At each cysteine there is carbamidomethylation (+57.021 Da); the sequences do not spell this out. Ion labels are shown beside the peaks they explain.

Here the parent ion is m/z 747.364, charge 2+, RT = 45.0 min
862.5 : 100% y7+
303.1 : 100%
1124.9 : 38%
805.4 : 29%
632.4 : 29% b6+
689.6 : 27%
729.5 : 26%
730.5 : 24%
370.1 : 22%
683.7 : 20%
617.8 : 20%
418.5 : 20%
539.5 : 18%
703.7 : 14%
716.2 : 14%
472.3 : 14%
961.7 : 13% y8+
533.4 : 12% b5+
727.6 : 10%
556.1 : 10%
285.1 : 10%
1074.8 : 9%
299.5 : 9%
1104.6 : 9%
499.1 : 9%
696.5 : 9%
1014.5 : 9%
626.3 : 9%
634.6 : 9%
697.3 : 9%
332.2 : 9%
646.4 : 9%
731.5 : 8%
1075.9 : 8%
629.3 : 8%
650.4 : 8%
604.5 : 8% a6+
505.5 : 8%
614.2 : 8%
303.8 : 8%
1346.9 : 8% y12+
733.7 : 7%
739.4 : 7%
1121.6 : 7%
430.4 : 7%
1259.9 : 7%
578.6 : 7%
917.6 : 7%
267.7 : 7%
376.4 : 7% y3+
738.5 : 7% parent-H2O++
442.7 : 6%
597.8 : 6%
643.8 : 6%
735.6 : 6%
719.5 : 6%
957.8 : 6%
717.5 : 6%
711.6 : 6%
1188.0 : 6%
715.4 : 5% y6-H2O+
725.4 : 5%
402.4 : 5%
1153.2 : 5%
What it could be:
1. FASINVEN(deam)IESNR	moderate
2. FASINVENIESN(deam)R	very low
Protein: Fructose-bisphosphate aldolase 5, cytosolic (FBA5, O65581)

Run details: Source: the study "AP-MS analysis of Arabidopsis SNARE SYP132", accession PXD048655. Sample organism: Arabidopsis thaliana. Sample conditions: material: plasma membrane fraction, GFP-trap co-immunoprecipitate. Digestion protease: trypsin. Spectra were acquired by CID fragmentation; the instrument was LTQ Orbitrap Elite. Fragments were measured at unit resolution, so match them within 0.5 m/z.